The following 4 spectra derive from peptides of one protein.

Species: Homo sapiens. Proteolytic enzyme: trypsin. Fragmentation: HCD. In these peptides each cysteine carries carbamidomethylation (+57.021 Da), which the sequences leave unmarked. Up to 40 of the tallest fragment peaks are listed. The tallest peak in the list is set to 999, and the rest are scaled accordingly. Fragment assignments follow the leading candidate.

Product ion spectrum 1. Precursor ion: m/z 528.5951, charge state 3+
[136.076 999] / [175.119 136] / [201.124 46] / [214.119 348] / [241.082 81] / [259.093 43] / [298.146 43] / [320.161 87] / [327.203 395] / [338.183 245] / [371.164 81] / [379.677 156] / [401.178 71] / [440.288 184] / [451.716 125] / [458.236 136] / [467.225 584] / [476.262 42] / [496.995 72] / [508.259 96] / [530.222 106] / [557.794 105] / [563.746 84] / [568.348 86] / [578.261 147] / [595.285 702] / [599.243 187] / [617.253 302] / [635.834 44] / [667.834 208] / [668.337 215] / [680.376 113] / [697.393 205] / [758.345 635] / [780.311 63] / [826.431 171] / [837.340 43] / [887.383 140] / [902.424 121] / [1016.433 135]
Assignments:
imm. Y	136.076
y1	175.119
b2	214.119
int. EE-H2O	241.082
int. EE	259.093
y4++	298.146
b3	327.203
y2	338.183
y5-NH3++	371.164
y5++	379.677
b4	440.288
y3	467.225
y8-H2O++	563.746
b5	568.348
y4-NH3	578.261
y4	595.285
b6	697.393
y5	758.345
b7	826.431
y6	887.383
y7	1016.433
Proposed peptide: VNIIQEEYQEYR
Confidence: 99%

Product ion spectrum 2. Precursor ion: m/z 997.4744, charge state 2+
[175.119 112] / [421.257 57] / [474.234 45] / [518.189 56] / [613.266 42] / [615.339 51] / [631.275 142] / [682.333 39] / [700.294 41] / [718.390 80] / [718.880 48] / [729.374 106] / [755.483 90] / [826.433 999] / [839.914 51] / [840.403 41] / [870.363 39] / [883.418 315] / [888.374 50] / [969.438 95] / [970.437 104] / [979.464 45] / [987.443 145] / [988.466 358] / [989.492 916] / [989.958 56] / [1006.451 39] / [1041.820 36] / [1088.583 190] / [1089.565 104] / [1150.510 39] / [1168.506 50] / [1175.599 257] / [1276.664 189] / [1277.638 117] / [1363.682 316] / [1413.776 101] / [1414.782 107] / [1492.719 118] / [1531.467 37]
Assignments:
y1	175.119
y3	421.257
int. VYPN	474.234
int. DSWE	518.189
b5-H2O	613.266
y5	615.339
b5	631.275
y12++	682.333
b6-H2O	700.294
y6	729.374
y7	826.433
y14++	839.914
y15++	883.418
b8-H2O	888.374
b9-H2O	987.443
precursor-H2O++	988.466
y8	989.492
y9	1088.583
b10-H2O	1150.510
b10	1168.506
y10	1175.599
y11	1276.664
y12	1363.682
y13	1492.719
Proposed peptide: IDSWESTSVYPNGHFVR
Confidence: 99%

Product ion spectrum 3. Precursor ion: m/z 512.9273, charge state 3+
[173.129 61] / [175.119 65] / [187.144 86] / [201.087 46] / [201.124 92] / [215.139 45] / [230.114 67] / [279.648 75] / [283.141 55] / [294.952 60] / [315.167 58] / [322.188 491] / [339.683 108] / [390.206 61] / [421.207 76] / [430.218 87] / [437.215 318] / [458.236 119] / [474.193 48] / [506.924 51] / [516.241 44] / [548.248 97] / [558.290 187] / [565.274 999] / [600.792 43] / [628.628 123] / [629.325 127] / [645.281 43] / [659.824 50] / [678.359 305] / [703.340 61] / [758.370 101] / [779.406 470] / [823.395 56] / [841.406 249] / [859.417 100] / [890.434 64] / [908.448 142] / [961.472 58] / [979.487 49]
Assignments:
a2	173.129
y1	175.119
int. TL-CO	187.144
int. AE	201.087
b2	201.124
int. TL	215.139
int. TQ	230.114
y4++	283.141
y2	322.188
y5++	339.683
y6++	390.206
y3	437.215
precursor-H2O+++	506.924
y4-NH3	548.248
b5	558.290
y4	565.274
b6	629.325
y11-H2O++	659.824
y5	678.359
y12-H2O++	703.340
b7	758.370
y6	779.406
b8-H2O	841.406
b8	859.417
y7-H2O	890.434
y7	908.448
y8-H2O	961.472
y8	979.487
Proposed peptide: ISTQQAETLQDFR
Confidence: 99%

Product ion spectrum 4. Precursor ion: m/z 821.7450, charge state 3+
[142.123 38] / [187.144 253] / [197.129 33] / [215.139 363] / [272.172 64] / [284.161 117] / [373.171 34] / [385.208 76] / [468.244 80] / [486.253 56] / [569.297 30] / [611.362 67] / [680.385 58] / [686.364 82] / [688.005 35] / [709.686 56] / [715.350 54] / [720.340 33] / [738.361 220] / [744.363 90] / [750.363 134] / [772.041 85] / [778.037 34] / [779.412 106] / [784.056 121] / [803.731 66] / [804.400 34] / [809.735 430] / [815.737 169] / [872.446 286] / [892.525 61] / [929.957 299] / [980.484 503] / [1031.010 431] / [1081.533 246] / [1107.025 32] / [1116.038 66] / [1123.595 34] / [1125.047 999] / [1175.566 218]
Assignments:
a2	187.144
b2-H2O	197.129
b2	215.139
b3-H2O	284.161
int. GESV	373.171
b4-H2O	385.208
b5-H2O	486.253
y5	611.362
y11++	686.364
b7	720.340
y20+++	750.363
y13++	779.412
precursor-H2O+++	815.737
y15++	872.446
y16++	929.957
y17++	980.484
y18++	1031.010
y19++	1081.533
y20-H2O++	1116.038
y9	1123.595
y20++	1125.047
y21++	1175.566
Proposed peptide: ITSTTTDGESVTFHLFDHVTVR
Confidence: 99%

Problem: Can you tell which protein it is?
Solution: DIS3-like exonuclease 1 (DIS3L, Q8TF46).

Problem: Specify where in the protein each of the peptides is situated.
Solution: ISTQQAETLQDFR (379-391), IDSWESTSVYPNGHFVR (396-412), ITSTTTDGESVTFHLFDHVTVR (933-954), VNIIQEEYQEYR (1015-1026).

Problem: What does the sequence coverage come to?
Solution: 6%, that is 64 of 1054 residues.